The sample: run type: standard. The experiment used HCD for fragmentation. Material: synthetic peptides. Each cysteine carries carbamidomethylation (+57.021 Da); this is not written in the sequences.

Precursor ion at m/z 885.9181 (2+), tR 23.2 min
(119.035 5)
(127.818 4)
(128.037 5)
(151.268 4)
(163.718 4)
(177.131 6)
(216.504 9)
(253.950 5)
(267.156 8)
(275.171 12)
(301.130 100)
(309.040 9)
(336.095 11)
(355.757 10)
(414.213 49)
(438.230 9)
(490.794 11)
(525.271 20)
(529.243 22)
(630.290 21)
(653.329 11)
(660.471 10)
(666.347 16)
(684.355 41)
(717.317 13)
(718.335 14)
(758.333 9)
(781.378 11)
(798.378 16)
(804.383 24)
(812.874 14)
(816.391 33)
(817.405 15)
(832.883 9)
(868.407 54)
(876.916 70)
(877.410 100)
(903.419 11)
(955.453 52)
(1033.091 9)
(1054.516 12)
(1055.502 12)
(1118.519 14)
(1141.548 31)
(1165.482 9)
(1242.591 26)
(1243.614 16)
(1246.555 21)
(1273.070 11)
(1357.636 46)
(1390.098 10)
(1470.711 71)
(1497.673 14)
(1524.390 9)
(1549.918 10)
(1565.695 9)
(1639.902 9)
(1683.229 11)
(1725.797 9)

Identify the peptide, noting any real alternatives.
YHLDTSVSSQQSYQK, 99%

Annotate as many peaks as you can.
275.171 = y2, 301.130 = b2, 414.213 = b3, 438.230 = y3, 525.271 = y4, 529.243 = b4, 630.290 = b5, 653.329 = y5, 717.317 = b6, 781.378 = y6, 798.378 = b7-H2O, 804.383 = y14 2+, 812.874 = b14 2+, 816.391 = b7, 868.407 = y7, 876.916 = precursor-H2O 2+, 877.410 = precursor-NH3 2+, 903.419 = b8, 955.453 = y8, 1054.516 = y9, 1118.519 = b10, 1141.548 = y10, 1242.591 = y11, 1246.555 = b11, 1357.636 = y12, 1470.711 = y13

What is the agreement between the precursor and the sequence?
Computed m/z 885.9183, giving -0.2 ppm error.

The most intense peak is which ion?
The ion at m/z 301.130 is b2, corresponding to the first 2 residues (YH), charge 1+.

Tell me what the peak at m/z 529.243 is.
m/z 529.243 is identified as b4, representing the first 4 residues (YHLD), charge 1+.

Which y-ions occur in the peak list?
y2, y3, y4, y5, y6, y7, y8, y9, y10, y11, y12, y13 and y14.